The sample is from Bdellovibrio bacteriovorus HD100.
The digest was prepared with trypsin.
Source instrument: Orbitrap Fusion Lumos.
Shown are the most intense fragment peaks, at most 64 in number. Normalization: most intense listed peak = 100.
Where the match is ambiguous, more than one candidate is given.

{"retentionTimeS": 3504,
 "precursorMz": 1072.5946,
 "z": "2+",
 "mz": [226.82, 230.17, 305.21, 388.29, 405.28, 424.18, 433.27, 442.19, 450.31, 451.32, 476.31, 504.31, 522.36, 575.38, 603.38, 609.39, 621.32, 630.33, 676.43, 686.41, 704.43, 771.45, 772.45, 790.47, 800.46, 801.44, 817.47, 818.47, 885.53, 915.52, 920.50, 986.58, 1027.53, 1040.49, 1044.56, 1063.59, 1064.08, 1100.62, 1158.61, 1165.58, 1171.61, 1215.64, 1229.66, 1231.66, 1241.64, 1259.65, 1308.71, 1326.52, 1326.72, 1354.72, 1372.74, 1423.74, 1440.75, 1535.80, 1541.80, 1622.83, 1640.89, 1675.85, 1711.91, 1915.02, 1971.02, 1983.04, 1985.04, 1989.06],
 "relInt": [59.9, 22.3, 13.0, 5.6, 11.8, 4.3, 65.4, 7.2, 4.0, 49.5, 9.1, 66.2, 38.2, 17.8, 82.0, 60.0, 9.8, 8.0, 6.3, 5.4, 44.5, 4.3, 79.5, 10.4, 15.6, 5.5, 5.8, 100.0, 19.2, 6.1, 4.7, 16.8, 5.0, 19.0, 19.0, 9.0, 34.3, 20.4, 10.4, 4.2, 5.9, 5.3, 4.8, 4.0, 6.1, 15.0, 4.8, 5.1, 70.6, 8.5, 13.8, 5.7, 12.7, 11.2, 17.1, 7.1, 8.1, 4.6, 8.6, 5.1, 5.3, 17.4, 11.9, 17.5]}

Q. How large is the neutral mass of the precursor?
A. 2143.175 Da, where the mass equals 2 times (m/z − 1.00728).

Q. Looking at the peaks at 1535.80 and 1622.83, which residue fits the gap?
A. The observed gap, 87.03, agrees with the residue mass of serine (S), 87.03.

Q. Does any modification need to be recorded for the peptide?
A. Yes, report a TMTpro tag on the N-terminus and a TMTpro tag on K14.

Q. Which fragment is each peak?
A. 451.32 = y1, 522.36 = y2, 609.39 = y3, 772.45 = y4, 885.53 = y5, 986.58 = y6, 1100.62 = y7, 1229.66 = y8, 1326.72 = y9, 1440.75 = y10, 1541.80 = y11, 1640.89 = y12, 1711.91 = y13, 433.27 = b1, 504.31 = b2, 603.38 = b3, 704.43 = b4, 818.47 = b5, 915.52 = b6, 1044.56 = b7, 1158.61 = b8, 1259.65 = b9, 1372.74 = b10, 1535.80 = b11, 1622.83 = b12, 1308.71 = y9-H2O, 1423.74 = y10-NH3, 686.41 = b4-H2O, 800.46 = b5-H2O, 801.44 = b5-NH3, 1027.53 = b7-NH3, 1241.64 = b9-H2O, 1354.72 = b10-H2O, 1675.85 = b13-H2O, 405.28 = a1, 476.31 = a2, 575.38 = a3, 676.43 = a4, 790.47 = a5, 1231.66 = a9, 1063.59 = precursor-H2O++, 1064.08 = precursor-NH3++, 442.19 = int TNPE, 305.21 = whole tag

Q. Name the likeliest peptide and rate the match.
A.
1. [TMTpro]-QAVTNPENTIYSAK[TMTpro] (almost certain, 99%)

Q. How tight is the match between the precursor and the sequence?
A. Against the calculated m/z of 1072.5958, the error is -1.1 ppm.

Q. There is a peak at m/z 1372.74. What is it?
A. The peak at m/z 1372.74 comes from b10, that is, the first 10 residues (QAVTNPENTI), charge 1+.

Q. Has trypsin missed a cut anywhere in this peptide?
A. No, none.